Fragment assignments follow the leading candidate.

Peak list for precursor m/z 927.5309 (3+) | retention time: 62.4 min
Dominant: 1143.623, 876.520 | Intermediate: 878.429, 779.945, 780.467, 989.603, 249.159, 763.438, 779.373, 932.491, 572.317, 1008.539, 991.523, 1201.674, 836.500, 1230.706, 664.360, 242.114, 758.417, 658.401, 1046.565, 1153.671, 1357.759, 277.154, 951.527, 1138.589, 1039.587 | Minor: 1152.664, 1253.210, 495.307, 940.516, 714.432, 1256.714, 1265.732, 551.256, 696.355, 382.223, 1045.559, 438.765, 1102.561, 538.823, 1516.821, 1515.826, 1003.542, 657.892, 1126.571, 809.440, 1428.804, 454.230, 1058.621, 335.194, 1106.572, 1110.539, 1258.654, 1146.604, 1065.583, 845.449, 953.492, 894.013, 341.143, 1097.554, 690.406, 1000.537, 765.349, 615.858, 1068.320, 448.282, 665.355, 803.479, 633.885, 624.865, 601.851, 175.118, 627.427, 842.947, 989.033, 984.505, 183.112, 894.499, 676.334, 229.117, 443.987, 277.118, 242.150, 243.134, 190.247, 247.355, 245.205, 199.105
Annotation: 335.194 y3+ | 448.282 y4+ | 690.406 y6+ | 803.479 y7+ | 1046.565 y9+ | 1143.623 y10+ | 572.317 y10++ | 1256.714 y11+ | 1357.759 y12+ | 1428.804 y13+ | 1515.826 y14+ | 758.417 y14++ | 277.154 b2+ | 940.516 b8+ | 1039.587 b9+ | 1152.664 b10+ | 1265.732 b11+ | 249.159 a2+ | 341.143 PNE internal | 454.230 LPNE internal | 696.355 PNEILE internal | 1153.671 b10+ iso1 | 1516.821 y14+ iso1
Top hit: YLPPELQVVLISATLPNEILEITSK
How sure: very strong
PTMs: none
Calculated mass: 2779.5623 Da
Mass error: +3.1 ppm
Explained intensity: 34%
Bond coverage: 14 of 24
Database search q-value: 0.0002
Neutral mass: 2779.571 Da
Residues whose order the peaks leave open: Y1-L2, P3-V8, N17-E18, L20-E21, T23-K25

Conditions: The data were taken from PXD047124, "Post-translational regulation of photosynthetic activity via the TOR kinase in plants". The biological source of the sample is Nicotiana benthamiana. Sample conditions: material: leaf. The peptides come from proteins digested with trypsin. Data were collected with HCD fragmentation on Q Exactive.